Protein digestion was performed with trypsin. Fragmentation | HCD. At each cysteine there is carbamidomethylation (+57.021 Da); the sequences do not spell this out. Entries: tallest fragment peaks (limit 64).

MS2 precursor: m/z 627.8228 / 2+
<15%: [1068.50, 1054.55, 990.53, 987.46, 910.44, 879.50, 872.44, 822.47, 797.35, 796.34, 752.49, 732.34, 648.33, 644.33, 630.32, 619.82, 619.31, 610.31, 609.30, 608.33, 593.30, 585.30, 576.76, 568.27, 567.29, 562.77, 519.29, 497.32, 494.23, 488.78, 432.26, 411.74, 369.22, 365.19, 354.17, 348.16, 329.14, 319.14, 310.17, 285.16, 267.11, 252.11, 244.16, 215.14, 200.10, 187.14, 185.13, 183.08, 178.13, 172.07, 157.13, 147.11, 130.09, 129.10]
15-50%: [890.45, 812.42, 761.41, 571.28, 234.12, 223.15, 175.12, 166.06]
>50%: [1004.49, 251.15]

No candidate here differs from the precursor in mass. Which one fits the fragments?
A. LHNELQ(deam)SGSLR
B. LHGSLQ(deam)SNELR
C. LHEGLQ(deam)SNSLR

Select A (LHNELQ(deam)SGSLR). The number of matched b and y ions is 11 for A, 4 for B and 4 for C.

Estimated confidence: very strong, 99%
Labelled peaks:
y9 1004.49
b2 251.15
y10++ 571.28
a2 223.15
y8 890.45
y7 761.41
y1 175.12
y6 648.33
parent-NH3++ iso1 619.82
y5 519.29
y9-NH3 987.46
b4 494.23
parent-NH3++ 619.31
b3 365.19
y10-NH3++ 562.77
int. HN 252.11
y4 432.26
y8-H2O 872.44
y6-H2O 630.32
b3-NH3 348.16